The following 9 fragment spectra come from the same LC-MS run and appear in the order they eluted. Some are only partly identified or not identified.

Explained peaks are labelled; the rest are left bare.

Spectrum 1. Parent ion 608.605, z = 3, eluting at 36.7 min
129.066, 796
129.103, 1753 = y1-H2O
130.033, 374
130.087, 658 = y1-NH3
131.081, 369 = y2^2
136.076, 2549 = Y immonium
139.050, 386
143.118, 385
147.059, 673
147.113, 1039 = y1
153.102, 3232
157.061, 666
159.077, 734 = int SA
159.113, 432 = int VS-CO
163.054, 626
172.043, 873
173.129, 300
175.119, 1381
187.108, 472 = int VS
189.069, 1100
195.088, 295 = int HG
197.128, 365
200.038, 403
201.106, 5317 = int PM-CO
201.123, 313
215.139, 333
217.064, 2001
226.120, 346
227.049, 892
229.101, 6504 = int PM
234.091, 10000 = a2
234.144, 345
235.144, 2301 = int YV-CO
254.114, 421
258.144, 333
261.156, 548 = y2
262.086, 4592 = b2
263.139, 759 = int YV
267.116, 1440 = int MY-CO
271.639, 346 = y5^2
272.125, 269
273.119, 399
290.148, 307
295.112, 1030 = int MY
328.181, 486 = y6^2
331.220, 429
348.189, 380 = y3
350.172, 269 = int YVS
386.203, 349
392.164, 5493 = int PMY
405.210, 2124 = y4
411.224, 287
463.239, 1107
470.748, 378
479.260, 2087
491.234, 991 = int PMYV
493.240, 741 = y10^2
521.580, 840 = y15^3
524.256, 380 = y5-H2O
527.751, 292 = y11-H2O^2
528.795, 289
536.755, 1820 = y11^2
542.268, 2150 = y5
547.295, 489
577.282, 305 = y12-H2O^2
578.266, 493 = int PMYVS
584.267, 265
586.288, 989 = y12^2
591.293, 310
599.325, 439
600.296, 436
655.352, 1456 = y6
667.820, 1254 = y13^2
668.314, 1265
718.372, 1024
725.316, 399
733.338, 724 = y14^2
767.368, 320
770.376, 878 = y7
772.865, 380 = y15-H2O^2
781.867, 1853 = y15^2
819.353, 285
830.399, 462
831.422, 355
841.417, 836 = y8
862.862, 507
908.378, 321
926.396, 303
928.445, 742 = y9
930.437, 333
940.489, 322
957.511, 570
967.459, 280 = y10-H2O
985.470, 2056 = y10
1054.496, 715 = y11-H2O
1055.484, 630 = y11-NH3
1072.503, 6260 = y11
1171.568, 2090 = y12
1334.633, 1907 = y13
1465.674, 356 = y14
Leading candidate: SC[Propionamide]PMYVSGSADLHGSNK
Confidence: 70%
Runners-up: none

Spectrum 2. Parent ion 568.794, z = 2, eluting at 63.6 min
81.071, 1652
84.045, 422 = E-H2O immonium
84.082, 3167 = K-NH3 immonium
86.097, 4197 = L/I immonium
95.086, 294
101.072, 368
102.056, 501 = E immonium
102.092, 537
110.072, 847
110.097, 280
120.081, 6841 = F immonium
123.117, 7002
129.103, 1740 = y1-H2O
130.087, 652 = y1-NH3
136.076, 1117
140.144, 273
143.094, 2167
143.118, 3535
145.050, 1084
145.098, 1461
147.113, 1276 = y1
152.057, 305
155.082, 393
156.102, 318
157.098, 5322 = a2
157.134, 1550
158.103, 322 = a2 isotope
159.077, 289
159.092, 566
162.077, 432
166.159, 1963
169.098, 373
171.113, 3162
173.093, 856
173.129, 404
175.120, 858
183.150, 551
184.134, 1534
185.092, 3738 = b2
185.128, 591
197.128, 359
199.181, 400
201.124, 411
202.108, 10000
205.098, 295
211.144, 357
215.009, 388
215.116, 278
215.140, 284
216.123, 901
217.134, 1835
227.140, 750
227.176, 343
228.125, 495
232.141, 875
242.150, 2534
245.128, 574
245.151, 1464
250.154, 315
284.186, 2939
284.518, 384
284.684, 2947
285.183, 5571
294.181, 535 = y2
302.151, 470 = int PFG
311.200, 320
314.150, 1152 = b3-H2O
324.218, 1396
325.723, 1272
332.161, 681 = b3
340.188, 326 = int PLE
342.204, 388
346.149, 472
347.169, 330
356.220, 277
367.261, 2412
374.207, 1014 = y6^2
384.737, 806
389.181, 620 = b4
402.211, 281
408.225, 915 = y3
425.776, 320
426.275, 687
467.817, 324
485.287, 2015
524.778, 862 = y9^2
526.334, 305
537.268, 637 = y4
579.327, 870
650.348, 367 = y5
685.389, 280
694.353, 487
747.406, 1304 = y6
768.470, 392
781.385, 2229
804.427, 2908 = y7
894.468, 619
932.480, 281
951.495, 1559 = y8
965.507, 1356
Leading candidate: SPFGPLENFK as its M+1 isotope
Confidence: 99%
Runners-up: none
Cleavages seen: 9 of 9
From protein: Thioredoxin family protein (Esi_0030_0031, D8LKF4)
Stretches of unproven order: none

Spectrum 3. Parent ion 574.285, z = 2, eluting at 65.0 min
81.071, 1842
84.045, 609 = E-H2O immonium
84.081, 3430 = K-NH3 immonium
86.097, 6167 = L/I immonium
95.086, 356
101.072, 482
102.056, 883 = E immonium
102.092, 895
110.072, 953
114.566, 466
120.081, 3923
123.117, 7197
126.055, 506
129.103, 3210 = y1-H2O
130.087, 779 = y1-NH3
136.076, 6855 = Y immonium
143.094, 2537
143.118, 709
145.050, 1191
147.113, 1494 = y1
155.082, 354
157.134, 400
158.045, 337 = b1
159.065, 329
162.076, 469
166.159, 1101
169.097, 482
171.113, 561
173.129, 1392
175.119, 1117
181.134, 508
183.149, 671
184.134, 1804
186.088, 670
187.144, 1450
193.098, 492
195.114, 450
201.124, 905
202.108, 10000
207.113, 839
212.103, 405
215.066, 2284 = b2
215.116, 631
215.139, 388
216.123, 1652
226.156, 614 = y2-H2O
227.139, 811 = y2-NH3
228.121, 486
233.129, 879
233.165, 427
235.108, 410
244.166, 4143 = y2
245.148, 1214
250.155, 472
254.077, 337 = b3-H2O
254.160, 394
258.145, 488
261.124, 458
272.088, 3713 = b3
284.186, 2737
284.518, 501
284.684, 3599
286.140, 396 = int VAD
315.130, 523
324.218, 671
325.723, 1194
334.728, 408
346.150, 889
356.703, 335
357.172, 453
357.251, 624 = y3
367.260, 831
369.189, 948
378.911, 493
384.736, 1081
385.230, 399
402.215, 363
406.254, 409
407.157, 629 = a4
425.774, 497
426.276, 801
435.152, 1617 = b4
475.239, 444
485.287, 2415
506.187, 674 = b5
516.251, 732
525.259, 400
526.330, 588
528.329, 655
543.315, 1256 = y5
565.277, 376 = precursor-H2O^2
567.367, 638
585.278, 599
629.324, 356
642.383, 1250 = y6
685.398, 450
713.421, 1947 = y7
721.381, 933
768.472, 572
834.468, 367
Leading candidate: [Formyl]-EGGYAVADLPK
Confidence: 90%
Runners-up: none
Cleavages seen: 9 of 10
Stretches of unproven order: A7-D8

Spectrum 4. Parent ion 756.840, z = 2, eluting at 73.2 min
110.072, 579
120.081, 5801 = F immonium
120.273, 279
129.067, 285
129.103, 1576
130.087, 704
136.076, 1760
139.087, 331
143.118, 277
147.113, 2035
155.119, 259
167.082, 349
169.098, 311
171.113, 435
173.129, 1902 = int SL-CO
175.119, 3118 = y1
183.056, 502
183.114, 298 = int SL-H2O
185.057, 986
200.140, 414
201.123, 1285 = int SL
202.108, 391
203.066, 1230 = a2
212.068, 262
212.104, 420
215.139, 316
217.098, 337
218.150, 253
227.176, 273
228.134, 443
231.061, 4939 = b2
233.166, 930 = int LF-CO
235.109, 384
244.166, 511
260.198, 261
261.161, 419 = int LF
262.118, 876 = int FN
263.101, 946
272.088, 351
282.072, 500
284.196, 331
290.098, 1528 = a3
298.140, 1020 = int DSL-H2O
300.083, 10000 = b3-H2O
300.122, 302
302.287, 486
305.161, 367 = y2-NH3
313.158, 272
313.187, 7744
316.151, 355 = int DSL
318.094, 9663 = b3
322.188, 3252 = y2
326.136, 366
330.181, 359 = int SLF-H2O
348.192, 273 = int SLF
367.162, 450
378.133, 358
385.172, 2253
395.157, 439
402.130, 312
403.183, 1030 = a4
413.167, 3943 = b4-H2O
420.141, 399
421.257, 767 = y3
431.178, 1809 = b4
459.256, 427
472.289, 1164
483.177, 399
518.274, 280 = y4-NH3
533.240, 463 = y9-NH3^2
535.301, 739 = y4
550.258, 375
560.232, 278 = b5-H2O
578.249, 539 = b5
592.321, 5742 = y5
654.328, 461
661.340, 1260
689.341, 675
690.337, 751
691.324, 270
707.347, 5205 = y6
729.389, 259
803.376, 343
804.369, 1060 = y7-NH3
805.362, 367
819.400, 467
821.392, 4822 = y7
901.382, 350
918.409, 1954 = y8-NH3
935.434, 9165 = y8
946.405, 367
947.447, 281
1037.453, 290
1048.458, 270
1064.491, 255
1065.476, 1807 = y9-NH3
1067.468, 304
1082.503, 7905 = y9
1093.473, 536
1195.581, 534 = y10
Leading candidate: DDSLFNNN[Deamidated]GNVFR
Confidence: 99%
Runners-up: none
Cleavages seen: 11 of 12
From protein: Uncharacterized protein (Esi_0115_0034, D7FHY2)
Stretches of unproven order: none

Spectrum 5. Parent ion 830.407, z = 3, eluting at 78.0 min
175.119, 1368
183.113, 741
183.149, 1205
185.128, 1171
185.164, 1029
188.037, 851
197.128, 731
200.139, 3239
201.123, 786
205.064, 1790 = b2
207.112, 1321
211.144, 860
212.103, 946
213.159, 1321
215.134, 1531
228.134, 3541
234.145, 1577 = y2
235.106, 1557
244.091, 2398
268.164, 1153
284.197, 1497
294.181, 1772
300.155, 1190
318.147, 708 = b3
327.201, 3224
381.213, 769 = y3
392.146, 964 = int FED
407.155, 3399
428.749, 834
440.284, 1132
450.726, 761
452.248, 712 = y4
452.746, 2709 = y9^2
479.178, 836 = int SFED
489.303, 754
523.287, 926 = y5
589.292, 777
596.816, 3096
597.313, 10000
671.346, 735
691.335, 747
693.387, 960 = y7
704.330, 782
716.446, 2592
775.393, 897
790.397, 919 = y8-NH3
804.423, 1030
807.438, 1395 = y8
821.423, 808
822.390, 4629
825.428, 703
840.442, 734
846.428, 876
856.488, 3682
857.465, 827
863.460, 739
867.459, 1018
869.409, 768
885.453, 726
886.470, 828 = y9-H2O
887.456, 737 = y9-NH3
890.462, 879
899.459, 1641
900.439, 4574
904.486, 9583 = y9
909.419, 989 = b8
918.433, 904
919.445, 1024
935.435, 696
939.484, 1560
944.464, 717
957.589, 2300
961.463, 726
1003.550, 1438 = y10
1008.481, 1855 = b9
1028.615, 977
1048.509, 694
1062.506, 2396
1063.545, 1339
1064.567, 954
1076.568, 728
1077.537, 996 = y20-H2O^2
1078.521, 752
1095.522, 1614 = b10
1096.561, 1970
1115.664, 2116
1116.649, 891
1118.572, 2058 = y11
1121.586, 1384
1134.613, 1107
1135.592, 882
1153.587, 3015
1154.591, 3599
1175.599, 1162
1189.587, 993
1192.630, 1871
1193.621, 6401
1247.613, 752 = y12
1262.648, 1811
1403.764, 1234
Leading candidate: GM[Oxidation]LSFKDNVSFEDVPNGLAAFSK
Confidence: 99%
Runners-up: none
Cleavages seen: 15 of 22
From protein: Light harvesting complex protein (LHCP6, D7FNP8)
Stretches of unproven order: G1-M2, S4-N8, G17-L18, S22-K23

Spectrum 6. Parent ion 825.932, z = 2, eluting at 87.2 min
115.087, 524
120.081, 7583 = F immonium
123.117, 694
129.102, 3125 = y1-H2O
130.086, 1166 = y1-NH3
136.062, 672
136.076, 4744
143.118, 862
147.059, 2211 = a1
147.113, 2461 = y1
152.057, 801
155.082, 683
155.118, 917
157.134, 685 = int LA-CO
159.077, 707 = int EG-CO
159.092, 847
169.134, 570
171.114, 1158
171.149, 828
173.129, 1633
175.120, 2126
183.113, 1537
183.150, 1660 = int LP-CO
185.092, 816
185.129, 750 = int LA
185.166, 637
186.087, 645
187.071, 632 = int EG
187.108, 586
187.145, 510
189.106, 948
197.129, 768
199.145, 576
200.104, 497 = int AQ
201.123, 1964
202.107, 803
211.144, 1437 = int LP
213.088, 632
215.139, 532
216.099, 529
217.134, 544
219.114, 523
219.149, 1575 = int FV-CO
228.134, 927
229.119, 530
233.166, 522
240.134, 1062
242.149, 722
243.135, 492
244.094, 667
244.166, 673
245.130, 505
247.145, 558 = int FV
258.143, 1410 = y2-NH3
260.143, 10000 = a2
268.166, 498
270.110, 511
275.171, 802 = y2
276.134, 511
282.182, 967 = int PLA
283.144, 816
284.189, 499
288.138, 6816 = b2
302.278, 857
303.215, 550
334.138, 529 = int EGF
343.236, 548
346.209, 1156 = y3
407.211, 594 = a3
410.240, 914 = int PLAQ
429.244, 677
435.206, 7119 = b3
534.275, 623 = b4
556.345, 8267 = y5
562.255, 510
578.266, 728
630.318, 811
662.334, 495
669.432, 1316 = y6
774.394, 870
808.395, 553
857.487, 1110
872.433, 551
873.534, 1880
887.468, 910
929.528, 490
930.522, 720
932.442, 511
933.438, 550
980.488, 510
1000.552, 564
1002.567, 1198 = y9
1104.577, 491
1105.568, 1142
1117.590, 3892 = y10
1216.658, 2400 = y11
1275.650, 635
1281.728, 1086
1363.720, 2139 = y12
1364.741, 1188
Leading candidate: C[Propionamide]LFVDEGFLPLAQK
Confidence: 70%
Runners-up: none

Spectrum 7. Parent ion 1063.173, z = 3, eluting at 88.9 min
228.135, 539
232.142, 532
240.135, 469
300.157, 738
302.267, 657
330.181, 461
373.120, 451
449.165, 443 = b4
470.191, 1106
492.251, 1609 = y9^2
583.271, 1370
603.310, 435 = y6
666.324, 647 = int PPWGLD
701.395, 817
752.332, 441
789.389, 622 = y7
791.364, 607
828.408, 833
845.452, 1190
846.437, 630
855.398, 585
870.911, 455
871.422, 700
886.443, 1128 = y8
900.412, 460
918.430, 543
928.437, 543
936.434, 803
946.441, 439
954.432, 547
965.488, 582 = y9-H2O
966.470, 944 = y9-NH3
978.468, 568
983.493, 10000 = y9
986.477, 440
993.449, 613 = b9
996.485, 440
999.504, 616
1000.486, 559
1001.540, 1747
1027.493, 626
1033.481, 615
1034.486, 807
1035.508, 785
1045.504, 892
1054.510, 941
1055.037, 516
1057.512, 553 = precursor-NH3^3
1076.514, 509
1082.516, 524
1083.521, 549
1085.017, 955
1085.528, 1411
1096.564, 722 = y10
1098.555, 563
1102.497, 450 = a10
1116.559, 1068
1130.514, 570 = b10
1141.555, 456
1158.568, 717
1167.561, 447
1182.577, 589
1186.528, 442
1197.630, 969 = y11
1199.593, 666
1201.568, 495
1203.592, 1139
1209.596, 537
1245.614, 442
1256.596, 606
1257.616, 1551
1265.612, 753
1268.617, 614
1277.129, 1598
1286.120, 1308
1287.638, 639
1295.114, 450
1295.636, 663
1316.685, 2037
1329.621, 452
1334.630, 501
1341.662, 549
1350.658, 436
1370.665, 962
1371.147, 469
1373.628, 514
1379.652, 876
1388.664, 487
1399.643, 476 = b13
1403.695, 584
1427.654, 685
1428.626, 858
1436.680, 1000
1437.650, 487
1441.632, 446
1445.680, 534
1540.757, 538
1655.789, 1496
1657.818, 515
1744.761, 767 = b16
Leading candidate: ADFDSC[Propionamide]VAIHPTASEEFVTLPPWGLDNGK
Confidence: 35%
Runners-up: none

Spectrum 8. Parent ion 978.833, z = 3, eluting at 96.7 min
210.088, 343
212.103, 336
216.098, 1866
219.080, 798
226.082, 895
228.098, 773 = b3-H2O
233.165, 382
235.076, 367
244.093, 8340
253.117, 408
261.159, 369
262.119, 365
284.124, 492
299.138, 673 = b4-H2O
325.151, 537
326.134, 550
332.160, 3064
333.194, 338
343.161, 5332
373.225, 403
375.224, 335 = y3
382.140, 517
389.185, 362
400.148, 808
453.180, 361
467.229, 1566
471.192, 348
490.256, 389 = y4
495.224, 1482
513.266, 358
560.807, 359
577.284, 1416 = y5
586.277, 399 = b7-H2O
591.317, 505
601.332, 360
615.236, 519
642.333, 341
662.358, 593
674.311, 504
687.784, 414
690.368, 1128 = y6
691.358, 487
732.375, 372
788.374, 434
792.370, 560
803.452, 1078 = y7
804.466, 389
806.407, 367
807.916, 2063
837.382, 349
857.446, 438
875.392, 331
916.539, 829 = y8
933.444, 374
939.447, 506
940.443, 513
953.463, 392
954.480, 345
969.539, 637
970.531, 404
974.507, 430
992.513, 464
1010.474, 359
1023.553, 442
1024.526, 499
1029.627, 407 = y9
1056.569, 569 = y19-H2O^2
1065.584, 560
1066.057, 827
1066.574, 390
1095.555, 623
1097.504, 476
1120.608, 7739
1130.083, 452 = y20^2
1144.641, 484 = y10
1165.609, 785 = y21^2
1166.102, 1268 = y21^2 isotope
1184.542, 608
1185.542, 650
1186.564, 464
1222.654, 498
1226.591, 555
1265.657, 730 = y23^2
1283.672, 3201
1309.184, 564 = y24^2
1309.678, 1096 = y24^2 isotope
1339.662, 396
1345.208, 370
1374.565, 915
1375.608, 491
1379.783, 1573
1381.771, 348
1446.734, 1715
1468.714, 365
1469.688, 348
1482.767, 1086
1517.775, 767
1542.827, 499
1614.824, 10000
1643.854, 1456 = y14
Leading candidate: GSTASSLAEGGPFKPDTWDILLISDLDK as its M+1 isotope
Confidence: 90%
Runners-up: none
Cleavages seen: 13 of 27
From protein: Apyrase family protein (Esi_0055_0091, D7G4A7)
Stretches of unproven order: G1-A4, S6-L7, E9-K14, P15-W18, L26-K28

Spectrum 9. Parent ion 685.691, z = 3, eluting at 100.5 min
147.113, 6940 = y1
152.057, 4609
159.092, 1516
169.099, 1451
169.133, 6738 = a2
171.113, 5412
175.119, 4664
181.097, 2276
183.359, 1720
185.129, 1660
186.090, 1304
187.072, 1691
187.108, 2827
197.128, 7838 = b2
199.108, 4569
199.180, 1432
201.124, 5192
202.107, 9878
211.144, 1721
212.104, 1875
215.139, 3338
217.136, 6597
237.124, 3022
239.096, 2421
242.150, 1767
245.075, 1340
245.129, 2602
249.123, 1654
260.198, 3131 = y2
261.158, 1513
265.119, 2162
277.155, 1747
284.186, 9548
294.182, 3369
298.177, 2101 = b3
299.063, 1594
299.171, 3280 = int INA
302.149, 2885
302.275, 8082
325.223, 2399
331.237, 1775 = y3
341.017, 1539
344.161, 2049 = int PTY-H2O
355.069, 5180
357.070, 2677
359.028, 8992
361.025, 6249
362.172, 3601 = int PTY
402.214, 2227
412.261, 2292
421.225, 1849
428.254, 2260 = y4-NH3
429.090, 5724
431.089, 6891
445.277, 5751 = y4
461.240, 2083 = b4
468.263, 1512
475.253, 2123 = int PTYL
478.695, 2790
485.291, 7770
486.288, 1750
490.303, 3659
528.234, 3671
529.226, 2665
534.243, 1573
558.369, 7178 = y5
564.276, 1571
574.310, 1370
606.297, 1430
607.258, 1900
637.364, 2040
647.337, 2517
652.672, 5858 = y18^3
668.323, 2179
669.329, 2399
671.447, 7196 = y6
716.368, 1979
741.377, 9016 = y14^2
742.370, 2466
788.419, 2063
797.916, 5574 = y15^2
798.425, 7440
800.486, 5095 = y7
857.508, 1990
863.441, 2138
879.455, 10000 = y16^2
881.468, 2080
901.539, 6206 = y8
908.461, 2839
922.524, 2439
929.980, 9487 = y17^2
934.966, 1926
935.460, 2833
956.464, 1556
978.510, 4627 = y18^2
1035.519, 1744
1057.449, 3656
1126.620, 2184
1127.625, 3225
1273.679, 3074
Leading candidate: VPTYLGSAEDVTELINALK + a sodium ion in place of a proton (+21.982 Da) (site open)
Confidence: 90%
Runners-up: none
From protein: fructose-bisphosphatase (FBP, D8LLS2)

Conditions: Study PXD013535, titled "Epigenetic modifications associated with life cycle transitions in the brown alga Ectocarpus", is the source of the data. Derived from Ectocarpus siliculosus. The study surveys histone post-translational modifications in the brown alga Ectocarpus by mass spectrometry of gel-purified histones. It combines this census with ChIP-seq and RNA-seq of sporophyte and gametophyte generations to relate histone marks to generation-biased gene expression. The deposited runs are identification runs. Conditions of this sample: strain: Ec32; material: histones from isolated nuclei; extract: acid-extracted histones, SDS-PAGE gel band, protease digest. Peptides were produced with trypsin as the protease. Spectra were acquired by HCD fragmentation; the instrument was Q Exactive HF-X.